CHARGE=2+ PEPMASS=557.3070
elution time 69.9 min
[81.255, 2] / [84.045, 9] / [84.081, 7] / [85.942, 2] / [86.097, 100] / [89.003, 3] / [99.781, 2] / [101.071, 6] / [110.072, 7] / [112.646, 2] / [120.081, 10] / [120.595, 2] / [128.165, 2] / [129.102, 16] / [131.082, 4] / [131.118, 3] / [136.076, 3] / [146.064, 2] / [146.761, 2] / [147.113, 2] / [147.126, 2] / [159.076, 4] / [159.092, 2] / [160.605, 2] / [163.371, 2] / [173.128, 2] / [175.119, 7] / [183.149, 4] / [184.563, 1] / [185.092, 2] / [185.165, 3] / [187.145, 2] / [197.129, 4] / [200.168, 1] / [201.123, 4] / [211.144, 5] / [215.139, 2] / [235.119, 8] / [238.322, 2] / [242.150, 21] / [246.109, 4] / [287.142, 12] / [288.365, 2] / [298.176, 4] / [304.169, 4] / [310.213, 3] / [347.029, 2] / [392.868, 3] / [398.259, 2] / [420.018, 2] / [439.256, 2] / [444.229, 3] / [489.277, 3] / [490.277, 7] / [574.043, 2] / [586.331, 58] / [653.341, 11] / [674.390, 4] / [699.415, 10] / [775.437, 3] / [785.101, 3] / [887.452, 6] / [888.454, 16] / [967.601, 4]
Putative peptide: [Acetyl]-MLQIPSINR 95%
Share of listed intensity explained: 57%
Cleavages seen: 5 of 8
From protein: Translation initiation factor eIF2B subunit beta (A0A3Q0KCL1)
Location: 1-9
Precursor neutral mass: 1112.599 Da
Annotation:
86.097,imm. L/I
586.331,y5
242.150,LQ internal
287.142,b2
699.415,y6
84.045,imm. Q-17
175.119,y1
101.071,imm. Q
211.144,IP internal
183.149,IP-28 internal
201.123,SI internal
298.176,IPS internal
489.277,y4
185.092,PS internal
173.128,SI-28 internal
146.064,a1

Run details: The sample comes from Schistosoma mansoni. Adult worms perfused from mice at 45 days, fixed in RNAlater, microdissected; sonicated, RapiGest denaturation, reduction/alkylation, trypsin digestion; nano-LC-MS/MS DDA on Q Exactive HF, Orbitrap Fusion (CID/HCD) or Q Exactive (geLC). Conditions of this sample: material: esophageal fragment; time: adult, 45 days after mouse infection. Peptides were generated by digestion with trypsin.